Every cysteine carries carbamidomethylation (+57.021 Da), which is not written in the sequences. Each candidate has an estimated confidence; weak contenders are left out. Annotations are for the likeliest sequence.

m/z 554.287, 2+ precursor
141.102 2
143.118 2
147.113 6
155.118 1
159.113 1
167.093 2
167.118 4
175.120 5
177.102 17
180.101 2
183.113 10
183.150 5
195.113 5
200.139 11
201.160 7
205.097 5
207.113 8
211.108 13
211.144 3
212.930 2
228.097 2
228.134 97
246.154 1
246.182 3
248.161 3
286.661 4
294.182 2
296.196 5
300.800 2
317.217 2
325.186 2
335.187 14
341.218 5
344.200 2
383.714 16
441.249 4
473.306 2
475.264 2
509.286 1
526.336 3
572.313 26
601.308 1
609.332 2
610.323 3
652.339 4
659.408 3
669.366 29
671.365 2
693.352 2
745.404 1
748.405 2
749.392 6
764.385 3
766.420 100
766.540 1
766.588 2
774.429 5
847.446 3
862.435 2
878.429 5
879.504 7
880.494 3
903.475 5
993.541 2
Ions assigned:
y1: 147.113
y2: 246.182
y4: 473.306
y6: 659.408
y7: 774.429
y8: 903.475
b2: 205.097
a2: 177.102
Leading candidate: GFEDSVQVVK
Estimated confidence: strong, 90%
Close rivals: -
Mods: none; Theoretical neutral mass: 1106.5608 Da; Explained intensity: 9%; Backbone bonds with an ion: 6 of 9; From protein: Similar to human chromosome 5 open reading frame 15 (C10h5orf15, D3ZQ77); Position in protein: 194-203; Precursor neutral mass: 1106.559 Da; Order not fixed by the main ion series: G1-F2, S5-V6, Q7-V8

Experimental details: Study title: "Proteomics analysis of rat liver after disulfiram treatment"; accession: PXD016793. The sample was sourced from Rattus norvegicus. The sample: strain: Sprague-Dawley; material: liver; treatment: disulfiram; dose: 100 mg/kg body weight; medium: standard diet; time: 12 weeks. Protease for the digest: trypsin. Spectra were acquired by HCD fragmentation; the instrument was Q Exactive.